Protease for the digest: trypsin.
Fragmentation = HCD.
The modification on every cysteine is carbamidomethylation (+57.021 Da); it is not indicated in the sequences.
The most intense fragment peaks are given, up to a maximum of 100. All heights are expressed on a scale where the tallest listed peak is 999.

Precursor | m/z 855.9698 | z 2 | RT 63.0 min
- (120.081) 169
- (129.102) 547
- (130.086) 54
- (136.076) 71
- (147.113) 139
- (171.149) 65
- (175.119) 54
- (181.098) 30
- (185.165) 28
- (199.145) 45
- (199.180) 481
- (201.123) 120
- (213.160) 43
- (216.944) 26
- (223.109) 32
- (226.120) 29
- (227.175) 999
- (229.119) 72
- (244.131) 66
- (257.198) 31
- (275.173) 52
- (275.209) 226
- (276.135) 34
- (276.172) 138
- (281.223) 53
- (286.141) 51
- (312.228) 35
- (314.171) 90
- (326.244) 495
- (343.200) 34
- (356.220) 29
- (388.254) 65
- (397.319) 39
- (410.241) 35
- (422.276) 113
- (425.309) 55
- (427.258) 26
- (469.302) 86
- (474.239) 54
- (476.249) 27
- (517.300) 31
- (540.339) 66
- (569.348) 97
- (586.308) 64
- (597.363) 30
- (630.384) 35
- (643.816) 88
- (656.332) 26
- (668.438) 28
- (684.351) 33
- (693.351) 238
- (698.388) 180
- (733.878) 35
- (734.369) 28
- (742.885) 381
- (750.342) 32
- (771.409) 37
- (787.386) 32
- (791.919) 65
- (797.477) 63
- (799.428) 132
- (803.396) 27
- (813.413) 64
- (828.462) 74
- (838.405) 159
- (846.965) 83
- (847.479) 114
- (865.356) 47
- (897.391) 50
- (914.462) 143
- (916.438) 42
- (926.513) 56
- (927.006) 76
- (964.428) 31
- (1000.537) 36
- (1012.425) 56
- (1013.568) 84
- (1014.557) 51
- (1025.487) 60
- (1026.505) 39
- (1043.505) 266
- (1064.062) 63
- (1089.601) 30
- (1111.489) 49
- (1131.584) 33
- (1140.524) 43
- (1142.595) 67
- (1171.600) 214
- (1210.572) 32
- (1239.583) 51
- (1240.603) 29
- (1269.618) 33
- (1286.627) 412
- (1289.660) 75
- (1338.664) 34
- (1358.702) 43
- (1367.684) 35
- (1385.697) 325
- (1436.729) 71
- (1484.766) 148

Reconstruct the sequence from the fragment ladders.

The uncharged mass of the precursor at m/z 855.9698 (2+) is 1709.925 Da.

Take water plus a proton (19.018) as the start and read the y series from the C-terminus:
y1 147.113: +128.095 = K
y2 275.209: +128.096 = K
y3 422.276: +147.067 = F
y4 569.348: +147.072 = F
y5 698.388: +129.040 = E
y6 813.413: +115.025 = D
y7 914.462: +101.049 = T
y8 1043.505: +129.043 = E
y9 1171.600: +128.095 = K
y10 1286.627: +115.027 = D
y11 1385.697: +99.070 = V
y12 1484.766: +99.069 = V
Last y ion to whole peptide (MH+): 226.17 = perhaps L/I + L/I

Series: b; read from: N-terminus; start: a proton (1.007):
b2 227.175: +226.168 = perhaps L/I + L/I
b3 326.244: +99.069 = V
b4 425.309: +99.065 = V
b5 540.339: +115.030 = D
b6 668.438: +128.099 = K
b7 797.477: +129.039 = E
b? 1142.595: +345.118 = a gap, not read here
b? 1289.660: +147.065 = F
b? 1436.729: +147.069 = F
Gap from the last b ion to MH+ - H2O: 256.19 = perhaps K + K

Reading, N- to C-terminus: [226.168]VVDKETDEFFKK (unresolved stretches are given as masses).

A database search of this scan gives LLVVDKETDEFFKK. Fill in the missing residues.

226.168: LL, 226.168 by calculation
The peptide's calculated mass is 1709.924 Da.

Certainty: 99%
Peak identities: immonium F = 120.081, y1-H2O+ = 129.102, y1-NH3+ = 130.086, y1+ = 147.113, internal VV-CO = 171.149, internal LV-CO = 185.165, internal VV = 199.145, a2+ = 199.180, internal LV = 213.160, b2+ = 227.175, internal DK = 244.131, y2-H2O+ = 257.198, y2+ = 275.209, internal FK = 276.172, internal LVV = 312.228, internal VVD = 314.171, b3+ = 326.244, internal VDK = 343.200, a4+ = 397.319, y3+ = 422.276, b4+ = 425.309, internal LVVD = 427.258, b5+ = 540.339, y4+ = 569.348, y9++ = 586.308, y10++ = 643.816, b6+ = 668.438, y11-H2O++ = 684.351, y11++ = 693.351, y5+ = 698.388, y12-H2O++ = 733.878, y12-NH3++ = 734.369, y12++ = 742.885, b7+ = 797.477, y13++ = 799.428, y6+ = 813.413, p-H2O++ = 846.965, y7+ = 914.462, y8-H2O+ = 1025.487, y8+ = 1043.505, b10+ = 1142.595, y9+ = 1171.600, y10+ = 1286.627, b11+ = 1289.660, y11-H2O+ = 1367.684, y11+ = 1385.697, b12+ = 1436.729, y12+ = 1484.766